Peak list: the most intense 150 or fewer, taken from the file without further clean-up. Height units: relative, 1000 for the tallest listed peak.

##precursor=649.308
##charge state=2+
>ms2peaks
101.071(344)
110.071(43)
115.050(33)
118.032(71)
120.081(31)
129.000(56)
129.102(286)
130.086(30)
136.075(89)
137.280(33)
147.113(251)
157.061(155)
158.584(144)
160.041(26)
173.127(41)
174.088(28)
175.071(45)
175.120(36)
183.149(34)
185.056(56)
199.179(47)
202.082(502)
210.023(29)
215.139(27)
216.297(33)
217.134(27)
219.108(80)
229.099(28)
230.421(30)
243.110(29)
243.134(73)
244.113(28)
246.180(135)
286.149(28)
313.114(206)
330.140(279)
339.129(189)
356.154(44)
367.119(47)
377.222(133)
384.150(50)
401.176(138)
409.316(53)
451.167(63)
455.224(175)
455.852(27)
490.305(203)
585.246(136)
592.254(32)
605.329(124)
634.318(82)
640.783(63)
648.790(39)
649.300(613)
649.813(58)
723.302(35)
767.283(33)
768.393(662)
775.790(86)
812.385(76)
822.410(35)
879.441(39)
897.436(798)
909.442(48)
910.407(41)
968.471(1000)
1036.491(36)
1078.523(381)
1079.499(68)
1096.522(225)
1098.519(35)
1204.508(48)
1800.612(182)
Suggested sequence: SNQAEYDLMVK
ID confidence: almost certain
Formula: C55H88N14O20S
Share of listed intensity explained: 63%
Protein match: Protocadherin Fat 1 (FAT1, Q14517)
Position in protein: 1628-1638
Organism: Homo sapiens
Observed mass: 1296.601 Da
Order taken from the database: S1-N2
Fragment annotation:
147.11,y(1)+
246.18,y(2)+
377.22,y(3)+
490.31,y(4)+
605.33,y(5)+
768.39,y(6)+
897.44,y(7)+
968.47,y(8)+
1096.52,y(9)+
202.08,b(2)+
330.14,b(3)+
401.18,b(4)+
129.10,y(1)-H2O+
130.09,y(1)-NH3+
1078.52,y(9)-H2O+
1079.50,y(9)-NH3+
185.06,b(2)-NH3+
313.11,b(3)-NH3+
384.15,b(4)-NH3+
174.09,a(2)+
243.11,NQ internal
101.07,imm(Q)
136.08,imm(Y)

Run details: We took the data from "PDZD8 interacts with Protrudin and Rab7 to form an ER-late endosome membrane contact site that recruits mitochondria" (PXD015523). Sample organism: Homo sapiens. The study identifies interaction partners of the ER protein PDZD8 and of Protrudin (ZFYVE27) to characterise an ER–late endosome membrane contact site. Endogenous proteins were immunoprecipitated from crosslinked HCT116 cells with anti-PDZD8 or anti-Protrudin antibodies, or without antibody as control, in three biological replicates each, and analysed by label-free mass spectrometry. Sample details: strain: HCT116; material: cells; treatment: DSP crosslinking; extract: immunoprecipitation, on-bead tryptic digest. Enzyme used for proteolysis: trypsin. Analysis was carried out on Q Exactive Plus. The software merged each recognised isotope cluster into one peak at charge 1.